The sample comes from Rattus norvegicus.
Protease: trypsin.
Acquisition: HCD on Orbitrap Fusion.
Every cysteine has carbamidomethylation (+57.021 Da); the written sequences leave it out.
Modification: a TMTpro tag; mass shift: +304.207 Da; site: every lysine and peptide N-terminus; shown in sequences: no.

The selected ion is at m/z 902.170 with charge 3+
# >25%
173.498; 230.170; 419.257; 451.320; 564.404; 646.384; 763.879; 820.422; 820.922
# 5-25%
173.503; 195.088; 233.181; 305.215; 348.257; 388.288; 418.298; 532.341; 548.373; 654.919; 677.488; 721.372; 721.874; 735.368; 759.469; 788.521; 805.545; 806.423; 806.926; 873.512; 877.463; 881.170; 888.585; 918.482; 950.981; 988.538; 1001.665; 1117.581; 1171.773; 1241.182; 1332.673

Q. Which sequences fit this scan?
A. NLNLNDESQHGLLM[Oxidation]QLLK, probability 0.99

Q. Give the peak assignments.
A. 451.32 (y1), 564.40 (y2), 677.49 (y3), 805.55 (y4), 419.26 (b1), 532.34 (b2), 646.38 (b3), 759.47 (b4), 873.51 (b5), 988.54 (b6), 1117.58 (b7), 1332.67 (b9), 735.37 (b10++), 763.88 (b11++), 820.42 (b12++), 788.52 (y4-NH3), 888.59 (y5-CH4SO), 1001.67 (y6-CH4SO), 1171.77 (y8-CH4SO), 195.09 (int HG), 305.22 (cleaved tag), 820.92 (b12++ M+1)

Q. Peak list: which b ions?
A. b1, b2, b3, b4, b5, b6, b7, b9, b10, b11 and b12.

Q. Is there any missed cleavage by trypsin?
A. Zero.

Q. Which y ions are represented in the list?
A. y1, y2, y3 and y4.

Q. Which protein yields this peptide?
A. Exportin 7 (Xpo7, F1LQM9), residues 205 to 222.